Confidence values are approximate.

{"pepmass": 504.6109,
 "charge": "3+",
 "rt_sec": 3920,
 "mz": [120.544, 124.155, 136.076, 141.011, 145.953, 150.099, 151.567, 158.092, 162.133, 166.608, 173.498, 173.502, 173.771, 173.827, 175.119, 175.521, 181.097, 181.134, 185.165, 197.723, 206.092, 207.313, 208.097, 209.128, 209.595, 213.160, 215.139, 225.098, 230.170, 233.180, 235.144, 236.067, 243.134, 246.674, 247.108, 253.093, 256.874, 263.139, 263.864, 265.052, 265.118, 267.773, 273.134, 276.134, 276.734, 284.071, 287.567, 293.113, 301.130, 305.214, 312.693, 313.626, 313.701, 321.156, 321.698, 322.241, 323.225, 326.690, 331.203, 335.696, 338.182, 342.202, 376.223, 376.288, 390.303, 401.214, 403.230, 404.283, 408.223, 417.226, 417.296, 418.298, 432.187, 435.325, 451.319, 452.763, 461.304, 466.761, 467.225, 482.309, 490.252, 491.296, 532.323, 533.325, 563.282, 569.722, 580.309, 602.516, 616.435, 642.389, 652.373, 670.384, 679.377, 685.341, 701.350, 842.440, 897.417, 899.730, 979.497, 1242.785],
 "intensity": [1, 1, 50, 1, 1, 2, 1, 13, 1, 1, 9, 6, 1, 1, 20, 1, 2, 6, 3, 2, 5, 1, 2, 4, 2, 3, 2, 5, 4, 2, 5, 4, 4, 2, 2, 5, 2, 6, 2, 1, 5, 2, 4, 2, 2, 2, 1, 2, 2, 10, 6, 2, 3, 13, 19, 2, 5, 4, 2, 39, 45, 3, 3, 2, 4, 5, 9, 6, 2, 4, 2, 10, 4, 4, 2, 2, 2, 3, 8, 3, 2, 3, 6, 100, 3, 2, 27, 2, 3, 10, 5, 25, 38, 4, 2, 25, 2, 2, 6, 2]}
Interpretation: [+304.2071]-IDHYVLEYR
ID confidence: 0.99
Other possibilities: none
Elemental formula: C64[13C]7H107N15[15N]2O19; Calculated mass: 1510.8105 Da; Precursor mass error: +0.3 ppm; Backbone bonds with an ion: 8 of 8; From protein: Fibronectin type III and SPRY domain-containing protein 1 (Fsd1, A0A9K3Y875); Protein positions: 195-203; Taxon: Rattus norvegicus; Neutral mass: 1510.811 Da; Order taken from the database: none
Ions assigned: 175.12 -> y1+, 338.18 -> y2+, 467.23 -> y3+, 580.31 -> y4+, 679.38 -> y5+, 842.44 -> y6+, 979.50 -> y7+, 490.25 -> y7++, 418.30 -> b1+, 533.33 -> b2+, 670.38 -> b3+, 335.70 -> b3++, 417.23 -> b4++, 466.76 -> b5++, 158.09 -> y1-NH3+, 321.16 -> y2-NH3+, 563.28 -> y4-NH3+, 652.37 -> b3-H2O+, 326.69 -> b3-H2O++, 408.22 -> b4-H2O++, 390.30 -> a1+, 642.39 -> a3+, 185.17 -> internal VL-CO, 213.16 -> internal VL, 215.14 -> internal LE-CO, 225.10 -> internal DH-CO, 235.14 -> internal YV-CO, 243.13 -> internal LE, 253.09 -> internal DH, 263.14 -> internal YV, 265.12 -> internal EY-CO, 273.13 -> internal HY-CO, 293.11 -> internal EY, 301.13 -> internal HY, 342.20 -> internal VLE, 376.22 -> internal YVL, 136.08 -> Imm-Y, 305.21 -> tag ion

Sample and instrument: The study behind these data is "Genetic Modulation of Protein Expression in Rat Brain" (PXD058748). Taxonomy: Rattus norvegicus. The sample: material: whole brain. Digestion: trypsin. For these measurements the instrument was Orbitrap Fusion and fragmentation was done by HCD.